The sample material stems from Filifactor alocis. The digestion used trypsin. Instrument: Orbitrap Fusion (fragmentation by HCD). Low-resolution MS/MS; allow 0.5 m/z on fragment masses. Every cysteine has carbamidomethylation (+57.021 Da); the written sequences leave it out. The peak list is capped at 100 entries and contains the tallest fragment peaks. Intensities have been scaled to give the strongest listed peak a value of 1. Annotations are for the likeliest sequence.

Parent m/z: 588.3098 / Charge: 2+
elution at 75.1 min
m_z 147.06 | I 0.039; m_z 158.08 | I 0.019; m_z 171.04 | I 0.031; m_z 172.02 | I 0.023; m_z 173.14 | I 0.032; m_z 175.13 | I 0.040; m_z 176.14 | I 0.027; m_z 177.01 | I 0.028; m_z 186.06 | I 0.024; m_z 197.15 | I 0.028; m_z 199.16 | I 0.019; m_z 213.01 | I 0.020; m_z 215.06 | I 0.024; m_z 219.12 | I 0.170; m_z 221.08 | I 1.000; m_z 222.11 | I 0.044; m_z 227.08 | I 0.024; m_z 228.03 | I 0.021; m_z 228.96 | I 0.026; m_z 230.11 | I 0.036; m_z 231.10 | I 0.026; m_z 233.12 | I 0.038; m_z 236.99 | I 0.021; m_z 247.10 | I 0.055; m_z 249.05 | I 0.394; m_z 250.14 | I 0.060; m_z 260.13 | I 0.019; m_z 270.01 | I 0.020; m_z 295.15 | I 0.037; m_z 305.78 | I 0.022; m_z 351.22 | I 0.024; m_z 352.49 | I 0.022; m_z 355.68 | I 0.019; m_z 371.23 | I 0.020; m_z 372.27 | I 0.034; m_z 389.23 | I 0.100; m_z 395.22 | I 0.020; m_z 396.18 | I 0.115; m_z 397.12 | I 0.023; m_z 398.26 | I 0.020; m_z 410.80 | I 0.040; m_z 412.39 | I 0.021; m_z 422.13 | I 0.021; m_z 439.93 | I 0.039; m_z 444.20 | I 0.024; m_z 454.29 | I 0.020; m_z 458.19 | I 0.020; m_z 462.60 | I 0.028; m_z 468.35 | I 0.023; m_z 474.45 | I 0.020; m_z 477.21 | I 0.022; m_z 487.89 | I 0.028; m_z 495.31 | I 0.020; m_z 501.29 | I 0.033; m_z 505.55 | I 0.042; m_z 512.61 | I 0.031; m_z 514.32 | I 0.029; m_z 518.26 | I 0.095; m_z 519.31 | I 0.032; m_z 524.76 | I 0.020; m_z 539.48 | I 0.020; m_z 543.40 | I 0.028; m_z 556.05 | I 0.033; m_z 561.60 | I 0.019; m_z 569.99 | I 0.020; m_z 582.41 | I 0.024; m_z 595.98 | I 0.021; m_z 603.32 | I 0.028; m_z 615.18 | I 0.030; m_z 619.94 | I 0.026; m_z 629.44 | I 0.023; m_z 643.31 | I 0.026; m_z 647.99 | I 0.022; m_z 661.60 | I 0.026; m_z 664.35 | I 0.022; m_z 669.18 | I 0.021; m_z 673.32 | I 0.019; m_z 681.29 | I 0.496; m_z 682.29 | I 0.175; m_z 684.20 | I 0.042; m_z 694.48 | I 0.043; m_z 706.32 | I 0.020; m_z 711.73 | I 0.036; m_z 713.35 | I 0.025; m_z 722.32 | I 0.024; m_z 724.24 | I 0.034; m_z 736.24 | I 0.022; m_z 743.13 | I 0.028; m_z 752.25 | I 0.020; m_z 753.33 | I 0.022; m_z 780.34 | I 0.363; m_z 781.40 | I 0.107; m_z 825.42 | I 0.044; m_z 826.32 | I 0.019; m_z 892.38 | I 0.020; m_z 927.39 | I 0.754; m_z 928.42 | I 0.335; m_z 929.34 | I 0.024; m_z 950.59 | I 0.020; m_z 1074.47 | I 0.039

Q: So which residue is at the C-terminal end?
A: R (arginine).

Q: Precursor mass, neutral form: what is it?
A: Neutral mass: 1174.605 Da; formula: (m/z − 1.00728) × 2.

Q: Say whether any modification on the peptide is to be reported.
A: Negative.

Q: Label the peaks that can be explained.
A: 175.13: y1 +R | 389.23: y3 +TL | 518.26: y4 +E | 681.29: y5 +Y | 780.34: y6 +V | 927.39: y7 +F | 1074.47: y8 +F | 249.05: b2 +TF | 396.18: b3 +F | 495.31: b4 +V | 477.21: b4-H2O | 221.08: a2 | 397.12: b3 M+1 | 519.31: y4 M+1 | 682.29: y5 M+1 | 781.40: y6 M+1 | 928.42: y7 M+1

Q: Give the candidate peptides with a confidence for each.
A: {"TFFVYETLR": 0.99}

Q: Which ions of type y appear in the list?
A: y1, y3, y4, y5, y6, y7 and y8.

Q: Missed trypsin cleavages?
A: No missed sites.

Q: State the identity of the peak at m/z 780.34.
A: m/z 780.34 is identified as y6, representing the last 6 residues (VYETLR), charge 1+.